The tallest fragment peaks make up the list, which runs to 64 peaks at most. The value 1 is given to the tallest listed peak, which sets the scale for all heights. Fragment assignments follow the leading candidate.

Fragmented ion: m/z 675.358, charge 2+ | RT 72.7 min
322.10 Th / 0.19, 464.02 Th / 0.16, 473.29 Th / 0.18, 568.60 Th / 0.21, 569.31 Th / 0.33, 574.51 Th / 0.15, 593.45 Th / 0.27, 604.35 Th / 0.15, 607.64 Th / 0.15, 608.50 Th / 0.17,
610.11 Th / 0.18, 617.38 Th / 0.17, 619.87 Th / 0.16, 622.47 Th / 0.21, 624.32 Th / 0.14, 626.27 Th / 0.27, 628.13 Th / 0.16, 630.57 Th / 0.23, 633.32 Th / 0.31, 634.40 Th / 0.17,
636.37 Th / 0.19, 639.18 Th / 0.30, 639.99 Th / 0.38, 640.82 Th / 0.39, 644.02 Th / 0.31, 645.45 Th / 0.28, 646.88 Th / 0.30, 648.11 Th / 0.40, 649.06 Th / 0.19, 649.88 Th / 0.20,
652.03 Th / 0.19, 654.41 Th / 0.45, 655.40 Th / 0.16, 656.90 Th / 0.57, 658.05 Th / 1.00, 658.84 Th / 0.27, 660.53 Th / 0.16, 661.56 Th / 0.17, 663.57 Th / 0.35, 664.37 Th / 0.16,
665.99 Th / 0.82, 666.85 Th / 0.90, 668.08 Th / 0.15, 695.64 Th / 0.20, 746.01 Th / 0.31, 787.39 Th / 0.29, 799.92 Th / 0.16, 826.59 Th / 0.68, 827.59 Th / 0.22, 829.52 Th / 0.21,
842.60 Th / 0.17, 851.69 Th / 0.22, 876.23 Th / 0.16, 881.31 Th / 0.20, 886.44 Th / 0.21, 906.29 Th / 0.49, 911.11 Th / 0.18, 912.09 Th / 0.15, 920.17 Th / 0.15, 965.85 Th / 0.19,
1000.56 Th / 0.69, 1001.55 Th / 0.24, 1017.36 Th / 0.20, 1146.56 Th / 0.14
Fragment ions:
787.39  y7
886.44  y8
1000.56  y9
464.02  b3
1146.56  b9
322.10  a2
665.99  precursor-H2O²⁺
1001.55  y9+i
Best match: WYNVEEVILGK (0.99)
Molecular formula: C64H96N14O18 | Cleavages seen: 4 of 10

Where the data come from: Proteins were proteolysed with trypsin. Fragment ions were generated by CID. Expect fragment mass errors of up to 0.5 m/z.